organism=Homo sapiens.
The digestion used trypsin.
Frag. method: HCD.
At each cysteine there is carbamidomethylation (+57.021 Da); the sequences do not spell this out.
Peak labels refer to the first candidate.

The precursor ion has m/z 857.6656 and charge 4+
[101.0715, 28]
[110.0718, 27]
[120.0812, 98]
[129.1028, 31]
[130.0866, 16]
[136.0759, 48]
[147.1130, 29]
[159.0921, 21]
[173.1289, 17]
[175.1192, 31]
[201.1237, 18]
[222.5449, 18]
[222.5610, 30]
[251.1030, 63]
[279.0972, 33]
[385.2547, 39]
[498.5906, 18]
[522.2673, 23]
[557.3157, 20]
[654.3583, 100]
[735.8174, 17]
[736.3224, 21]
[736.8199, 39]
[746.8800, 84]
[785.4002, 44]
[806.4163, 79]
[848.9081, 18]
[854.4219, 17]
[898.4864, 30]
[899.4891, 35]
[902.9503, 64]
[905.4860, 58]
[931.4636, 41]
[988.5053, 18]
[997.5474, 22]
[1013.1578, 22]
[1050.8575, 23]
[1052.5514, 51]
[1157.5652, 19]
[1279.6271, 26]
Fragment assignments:
y1 175.12
y4 557.32
y13++ 746.88
y15++ 854.42
y16++ 902.95
y17++ 931.46
b2 279.10
a2 251.10
immonium Q 101.07
immonium H 110.07
immonium F 120.08
immonium Y 136.08
Interpretation: DYLGDFIEHYAQLGPSQPPDLAQAQDEPRR via the M+1 peak (0.60)
Precursor neutral mass: 3426.633 Da (M+1 peak)